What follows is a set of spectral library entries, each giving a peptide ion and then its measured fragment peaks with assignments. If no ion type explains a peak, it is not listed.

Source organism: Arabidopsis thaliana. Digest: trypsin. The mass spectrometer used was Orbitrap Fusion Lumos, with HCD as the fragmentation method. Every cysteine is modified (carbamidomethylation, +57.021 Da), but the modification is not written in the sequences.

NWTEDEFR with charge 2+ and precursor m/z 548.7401
120.081 12 immonium F
158.093 3 y1-NH3
159.092 26 immonium W
175.120 19 y1
273.135 46 a2
284.104 10 b2-NH3
301.130 8 b2
322.188 21 y2
451.232 17 y3
566.261 17 y4
677.289 5 y5-H2O
695.303 31 y5
778.336 5 y6-H2O
796.349 100 y6
Confidence: 0.99

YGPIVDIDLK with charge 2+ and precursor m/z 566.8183
127.087 11 internal-GP-CO
129.103 19 y1-H2O
130.087 8 y1-NH3
136.076 67 immonium Y
147.113 21 y1
155.082 16 internal-GP
183.150 66 internal-PI-CO
193.097 8 a2
201.124 4 internal-DI-CO
211.145 22 internal-PI
221.093 11 b2
229.120 4 internal-DI
242.187 4 y2-H2O
260.198 52 y2
268.167 12 internal-GPI
310.214 7 internal-PIV
318.147 6 b3
344.146 11 internal-DID
367.236 2 internal-GPIV
375.225 12 y3
425.241 11 internal-PIVD
443.215 17 internal-VDID
456.775 35 y8 2+
488.309 21 y4
538.324 2 internal-PIVDI
603.336 33 y5
653.355 21 internal-PIVDID
702.405 100 y6
815.490 43 y7
912.544 19 y8
969.566 27 y9
Confidence: 0.99

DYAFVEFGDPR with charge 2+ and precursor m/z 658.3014
120.081 10 immonium F
136.076 9 immonium Y
175.119 11 y1
191.118 4 internal-AF-CO
219.113 3 internal-AF
219.150 4 internal-FV-CO
235.108 2 internal-YA
247.144 2 internal-FV
251.103 39 a2
255.146 5 y2-NH3
272.172 100 y2
279.098 37 b2
320.124 7 internal-FGD
350.135 30 b3
370.173 2 y3-NH3
444.221 2 y4
497.202 4 b4
591.289 7 y5
720.332 16 y6
819.401 17 y7
966.468 12 y8
1037.506 8 y9
Confidence: 0.99